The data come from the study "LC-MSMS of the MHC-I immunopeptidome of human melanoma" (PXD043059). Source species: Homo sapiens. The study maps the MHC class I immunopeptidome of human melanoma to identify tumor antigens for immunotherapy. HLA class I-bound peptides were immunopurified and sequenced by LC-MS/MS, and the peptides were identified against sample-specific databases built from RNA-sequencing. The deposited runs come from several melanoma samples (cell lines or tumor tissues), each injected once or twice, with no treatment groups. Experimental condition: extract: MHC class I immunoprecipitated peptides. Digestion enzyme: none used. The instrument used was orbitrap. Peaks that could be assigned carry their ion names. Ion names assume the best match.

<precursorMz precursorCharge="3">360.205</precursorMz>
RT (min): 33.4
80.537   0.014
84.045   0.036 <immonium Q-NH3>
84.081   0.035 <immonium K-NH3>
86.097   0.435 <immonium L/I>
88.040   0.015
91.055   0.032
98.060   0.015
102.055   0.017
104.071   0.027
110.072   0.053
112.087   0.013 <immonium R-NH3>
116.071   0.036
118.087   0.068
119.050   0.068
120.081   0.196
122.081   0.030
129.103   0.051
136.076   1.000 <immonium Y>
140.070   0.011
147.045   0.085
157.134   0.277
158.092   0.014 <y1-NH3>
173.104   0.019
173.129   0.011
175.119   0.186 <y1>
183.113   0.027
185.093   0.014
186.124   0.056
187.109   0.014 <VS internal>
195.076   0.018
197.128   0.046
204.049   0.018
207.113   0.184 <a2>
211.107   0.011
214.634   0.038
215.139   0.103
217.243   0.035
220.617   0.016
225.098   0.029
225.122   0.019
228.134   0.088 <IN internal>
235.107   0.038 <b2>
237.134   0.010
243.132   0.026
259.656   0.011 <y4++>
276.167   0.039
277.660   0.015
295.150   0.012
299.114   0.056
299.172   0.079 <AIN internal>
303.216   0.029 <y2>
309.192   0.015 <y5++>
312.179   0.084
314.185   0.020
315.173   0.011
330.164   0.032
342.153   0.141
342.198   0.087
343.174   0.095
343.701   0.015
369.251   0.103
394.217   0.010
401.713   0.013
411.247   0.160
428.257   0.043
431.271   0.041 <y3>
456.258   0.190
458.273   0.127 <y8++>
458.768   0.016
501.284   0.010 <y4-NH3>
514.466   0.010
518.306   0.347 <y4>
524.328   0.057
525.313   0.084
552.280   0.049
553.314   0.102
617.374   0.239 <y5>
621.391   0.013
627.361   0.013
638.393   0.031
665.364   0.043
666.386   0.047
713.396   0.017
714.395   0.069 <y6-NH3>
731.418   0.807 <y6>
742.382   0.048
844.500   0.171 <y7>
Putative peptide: YAINVSQKR
Estimated confidence: 0.99
Modifications: none
Molecular formula: C47H79N15O14
Monoisotopic mass: 1077.5931 Da
Intensity explained: 56%
From protein: U4/U6.U5 small nuclear ribonucleoprotein 27 kDa protein (SNRNP27, Q8WVK2)
Position in protein: 127-135
Organism: Homo sapiens
Observed mass: 1077.593 Da
Order not fixed by the main ion series: none